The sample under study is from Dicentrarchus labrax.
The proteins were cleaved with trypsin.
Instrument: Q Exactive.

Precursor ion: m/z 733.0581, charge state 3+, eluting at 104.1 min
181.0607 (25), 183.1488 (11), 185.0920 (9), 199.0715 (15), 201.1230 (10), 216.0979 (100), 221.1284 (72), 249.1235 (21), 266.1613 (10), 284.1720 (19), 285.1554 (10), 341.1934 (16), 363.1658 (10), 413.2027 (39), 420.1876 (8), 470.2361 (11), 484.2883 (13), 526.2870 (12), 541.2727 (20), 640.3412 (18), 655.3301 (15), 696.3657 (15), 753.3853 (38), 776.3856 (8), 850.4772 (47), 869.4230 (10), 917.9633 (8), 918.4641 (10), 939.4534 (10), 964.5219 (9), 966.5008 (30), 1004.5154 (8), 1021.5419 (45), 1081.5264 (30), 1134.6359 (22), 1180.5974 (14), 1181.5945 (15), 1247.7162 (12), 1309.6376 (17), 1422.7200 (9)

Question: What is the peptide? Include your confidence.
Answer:
#1 TFGNLSTSAAILGNPLVAEHGK - 98%

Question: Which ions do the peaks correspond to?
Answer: 201.12 = int. LS, 221.13 = a2, 249.12 = b2, 285.16 = int. GNL, 341.19 = y3, 420.19 = b4, 470.24 = y4, 541.27 = y5, 640.34 = y6, 850.48 = y8, 964.52 = y9, 1004.52 = y10-NH3, 1021.54 = y10, 1134.64 = y11, 1247.72 = y12

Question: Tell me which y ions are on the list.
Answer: y3, y4, y5, y6, y8, y9, y10, y11 and y12.